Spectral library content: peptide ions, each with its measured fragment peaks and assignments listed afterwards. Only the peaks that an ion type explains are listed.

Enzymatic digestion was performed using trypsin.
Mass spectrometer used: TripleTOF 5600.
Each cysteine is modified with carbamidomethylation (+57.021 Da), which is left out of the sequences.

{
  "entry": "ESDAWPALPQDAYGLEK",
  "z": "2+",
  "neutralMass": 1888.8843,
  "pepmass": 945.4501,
  "peaks": [[159.093, 1, "immonium W"], [314.097, 4, "b(3)-H2O"], [332.109, 4, "b(3)"], [385.137, 7, "b(4)-H2O"], [403.148, 7, "b(4)"], [561.228, 13, "a(5)"], [571.219, 10, "b(5)-H2O"], [589.224, 30, "b(5)"], [680.359, 3, "y(6)"], [686.281, 2, "b(6)"], [739.298, 1, "b(7)-H2O"], [757.310, 2, "b(7)"], [795.398, 2, "y(7)"], [852.375, 2, "b(8)-H2O"], [870.400, 15, "b(8)"], [936.927, 2, "prec-NH3^2"], [1020.498, 54, "y(9)"], [1133.595, 5, "y(10)"], [1204.603, 2, "y(11)"], [1301.676, 100, "y(12)"], [1487.747, 3, "y(13)"], [1889.891, 100, "prec"]]
}
Assignment confidence: confident, 99%

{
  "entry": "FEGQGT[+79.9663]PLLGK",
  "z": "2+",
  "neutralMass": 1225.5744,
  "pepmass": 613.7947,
  "peaks": [[102.056, 21, "immonium E"], [120.083, 55, "immonium F"], [129.103, 7, "y(1)-H2O"], [130.084, 7, "y(1)-NH3"], [147.115, 7, "y(1)"], [204.135, 18, "y(2)"], [249.124, 65, "a(2)"], [277.117, 50, "b(2)"], [317.219, 36, "y(3)"], [462.192, 18, "b(4)"], [527.354, 100, "y(5)"], [667.413, 42, "y(7)-H3PO4"], [765.394, 29, "y(7)"], [852.483, 46, "y(9)-H3PO4"], [925.466, 18, "b(9)-H3PO4"], [950.471, 94, "y(9)"]]
}
Assignment confidence: confident, 99%